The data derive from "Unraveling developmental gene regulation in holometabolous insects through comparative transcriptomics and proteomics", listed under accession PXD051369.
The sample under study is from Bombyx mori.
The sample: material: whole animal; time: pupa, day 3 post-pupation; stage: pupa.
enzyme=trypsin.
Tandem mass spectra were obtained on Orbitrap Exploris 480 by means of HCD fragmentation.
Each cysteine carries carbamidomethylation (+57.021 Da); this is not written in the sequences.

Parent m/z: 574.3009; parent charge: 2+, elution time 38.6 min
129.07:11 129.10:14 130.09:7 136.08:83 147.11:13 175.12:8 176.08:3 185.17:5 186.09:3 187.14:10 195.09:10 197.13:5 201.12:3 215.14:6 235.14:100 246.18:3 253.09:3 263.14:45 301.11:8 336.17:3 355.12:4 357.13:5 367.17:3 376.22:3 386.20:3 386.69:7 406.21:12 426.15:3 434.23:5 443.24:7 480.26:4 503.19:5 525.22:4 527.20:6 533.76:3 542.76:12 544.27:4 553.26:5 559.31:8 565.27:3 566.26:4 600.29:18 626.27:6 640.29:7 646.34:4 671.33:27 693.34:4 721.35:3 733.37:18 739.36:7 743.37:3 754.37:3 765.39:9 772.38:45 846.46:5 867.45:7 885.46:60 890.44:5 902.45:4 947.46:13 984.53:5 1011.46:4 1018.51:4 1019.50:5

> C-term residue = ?
K, lysine.

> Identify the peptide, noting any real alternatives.
YVLTAGHCVK (confidence 99%)

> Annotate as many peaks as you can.
129.10 y1-H2O; 130.09 y1-NH3; 136.08 immonium Y; 147.11 y1; 187.14 int(LT-CO); 195.09 int(GH); 197.13 int(LT-H2O); 215.14 int(LT); 235.14 a2; 246.18 y2; 263.14 b2; 336.17 y6^2; 355.12 int(GHC); 367.17 int(TAGH); 376.22 b3; 386.69 y7^2; 406.21 y3; 426.15 int(AGHC); 434.23 y8-H2O^2; 443.24 y8^2; 600.29 y5; 671.33 y6; 754.37 y7-H2O; 772.38 y7; 867.45 y8-H2O; 885.46 y8; 984.53 y9
Probably mixed in: GAGDISSPESVK [z=2] - 129.07 b2; 186.09 b3; 301.11 b4; 559.31 y5; 646.34 y6; 733.37 y7; 846.46 y8; 1018.51 y10